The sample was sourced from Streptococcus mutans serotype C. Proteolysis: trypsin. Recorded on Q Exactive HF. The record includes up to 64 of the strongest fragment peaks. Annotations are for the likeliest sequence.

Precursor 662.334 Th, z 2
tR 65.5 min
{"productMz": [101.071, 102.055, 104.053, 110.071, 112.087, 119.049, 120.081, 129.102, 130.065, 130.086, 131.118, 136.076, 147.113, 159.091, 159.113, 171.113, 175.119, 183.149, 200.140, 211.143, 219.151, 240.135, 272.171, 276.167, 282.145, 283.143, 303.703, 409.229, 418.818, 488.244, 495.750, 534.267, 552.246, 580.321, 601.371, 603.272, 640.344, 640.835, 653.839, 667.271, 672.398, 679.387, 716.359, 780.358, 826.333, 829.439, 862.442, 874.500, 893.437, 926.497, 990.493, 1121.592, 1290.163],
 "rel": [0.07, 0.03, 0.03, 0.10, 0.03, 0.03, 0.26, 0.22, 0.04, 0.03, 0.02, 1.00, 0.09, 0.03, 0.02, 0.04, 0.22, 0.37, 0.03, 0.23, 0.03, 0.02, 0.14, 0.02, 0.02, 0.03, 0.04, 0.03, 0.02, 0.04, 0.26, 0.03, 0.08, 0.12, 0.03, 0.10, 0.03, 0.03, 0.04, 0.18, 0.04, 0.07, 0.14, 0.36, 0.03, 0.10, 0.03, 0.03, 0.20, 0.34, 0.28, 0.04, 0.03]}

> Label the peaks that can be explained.
175.12: y1 +R | 276.17: y2 +T | 552.25: y4 +EM[+15.9949] | 667.27: y5 +D | 780.36: y6 +L | 893.44: y7 +L | 990.49: y8 +P | 495.75: y8++ | 171.11: b2 +LG | 488.24: y4-CH4SO | 603.27: y5-CH4SO | 716.36: y6-CH4SO | 829.44: y7-CH4SO | 926.50: y8-CH4SO | 183.15: internal PL-CO | 211.14: internal PL | 102.06: imm E | 104.05: imm M | 112.09: imm R-NH3 | 136.08: imm Y

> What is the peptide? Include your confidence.
#1 LGYPLLDEM[+15.9949]TR - 0.99

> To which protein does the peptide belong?
Glycine--tRNA ligase alpha subunit (glyQ, Q8CWY6), residues 286 to 296.